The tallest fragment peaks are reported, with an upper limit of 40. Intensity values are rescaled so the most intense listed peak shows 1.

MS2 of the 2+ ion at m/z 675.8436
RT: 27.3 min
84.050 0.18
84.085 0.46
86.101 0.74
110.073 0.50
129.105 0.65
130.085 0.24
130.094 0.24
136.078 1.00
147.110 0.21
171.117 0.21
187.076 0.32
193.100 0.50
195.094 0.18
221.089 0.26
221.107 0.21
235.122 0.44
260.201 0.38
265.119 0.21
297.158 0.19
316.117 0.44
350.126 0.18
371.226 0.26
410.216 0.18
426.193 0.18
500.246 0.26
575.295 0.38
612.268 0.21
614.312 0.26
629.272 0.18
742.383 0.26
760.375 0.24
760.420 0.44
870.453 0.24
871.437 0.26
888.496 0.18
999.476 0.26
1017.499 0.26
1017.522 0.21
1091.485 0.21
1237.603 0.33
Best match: IGYEQGKGEELK
Confidence: 0.99
Modified residues: none
Molecular formula: C59H95N15O21
Theoretical neutral mass: 1349.6827 Da
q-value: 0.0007
Observed mass: 1349.673 Da
Residues the ladder does not order: G2-Y3, G6-K7, G8-E10
Assignments: {"136.078": "Y immonium", "760.420": "y7", "260.201": "y2", "575.295": "y5", "1237.603": "y11", "371.226": "y3-H2O", "871.437": "y8-NH3", "870.453": "y8-H2O", "130.085": "y1-NH3", "1091.485": "b10", "147.110": "y1", "1017.522": "y9", "888.496": "y8"}

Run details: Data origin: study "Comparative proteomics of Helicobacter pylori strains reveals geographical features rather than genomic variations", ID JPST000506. Experimental condition: organism: Helicobacter pylori. The protease here was trypsin.